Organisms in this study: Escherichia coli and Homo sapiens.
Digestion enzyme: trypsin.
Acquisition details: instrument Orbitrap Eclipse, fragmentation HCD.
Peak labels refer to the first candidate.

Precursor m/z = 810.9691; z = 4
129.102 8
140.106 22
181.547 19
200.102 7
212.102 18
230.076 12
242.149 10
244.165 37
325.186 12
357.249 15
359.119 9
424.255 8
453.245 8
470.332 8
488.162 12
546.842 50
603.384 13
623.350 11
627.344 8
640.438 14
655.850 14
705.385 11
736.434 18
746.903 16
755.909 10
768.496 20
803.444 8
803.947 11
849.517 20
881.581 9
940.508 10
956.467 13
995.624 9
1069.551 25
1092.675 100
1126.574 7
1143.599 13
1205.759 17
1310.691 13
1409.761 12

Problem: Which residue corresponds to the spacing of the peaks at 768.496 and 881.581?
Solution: Gap: 113.085 | Match: leucine or isoleucine (L/I) | Residue mass: 113.084

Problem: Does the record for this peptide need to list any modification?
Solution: Yes, it bears propionylation on K11.

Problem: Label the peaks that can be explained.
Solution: y2 +PK at 244.165, y3 +L at 357.249, y4 +L at 470.332, y6 +AV at 640.438, y7 +Q at 768.496, y8 +I at 881.581, y9 +N at 995.624, y10 +P at 1092.675, y10++ at 546.842, y11 +L at 1205.759, y11++ at 603.384, b2 +ND at 230.076, b3 +E at 359.119, b4 +E at 488.162, b8 at 956.467, b9 +L at 1069.551, b10 +G at 1126.574, b11 +K(prop) at 1310.691, b11++ at 655.850, b12 +V at 1409.761, b12++ at 705.385, b13++ +T at 755.909, b17++ at 940.508, b17+++ at 627.344, y1-H2O at 129.102, b13-H2O++ at 746.903, b14-H2O++ at 803.444, int AQ at 200.102, int PN at 212.102, int GK(prop) at 242.149, int LPN at 325.186, int VLPN at 424.255, int PNIQ at 453.245, int PNIQAV at 623.350, b14-H2O++ isotope at 803.947

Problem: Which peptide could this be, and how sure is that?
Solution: NDEELNKLLGK(prop)VTIAQGGVLPNIQAVLLPK
Match probability: 90%